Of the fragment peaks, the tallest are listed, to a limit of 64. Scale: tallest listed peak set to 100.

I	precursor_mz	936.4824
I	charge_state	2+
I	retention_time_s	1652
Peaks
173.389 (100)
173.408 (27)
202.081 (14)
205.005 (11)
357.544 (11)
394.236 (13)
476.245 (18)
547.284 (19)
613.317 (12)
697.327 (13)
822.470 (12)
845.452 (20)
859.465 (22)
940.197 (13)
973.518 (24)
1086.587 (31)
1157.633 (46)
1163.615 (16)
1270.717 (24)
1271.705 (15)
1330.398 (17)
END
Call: SNANSQLALQVAQASQNK
Confidence: fairly high
Other candidates: none found
Modified residues: none; Calculated mass: 1870.9497 Da; Error: +0.3 ppm; Cleavages seen: 8 of 17; From protein: Cna protein B-type domain protein (FEAC_27470, A0A0D8FTC9); Residues: 243-260; Species: Ferrimicrobium acidiphilum; Neutral mass: 1870.950 Da; Order not fixed by the main ion series: S1-N2, A3-Q6, V11-Q13, S15-K18
Assignments:
202.081	b2
476.245	y4
547.284	y5
697.327	b7-H2O
845.452	y8
973.518	y9
1086.587	y10
1157.633	y11
1270.717	y12

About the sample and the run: The sample was sourced from Ferrimicrobium acidiphilum DSM 19497. Sample conditions: run type: fraction series; strain: DSM 19497; material: cells; fraction: basic reverse phase fraction 09. The peptides come from proteins digested with trypsin. MS instrument: Orbitrap Fusion | fragmentation: HCD.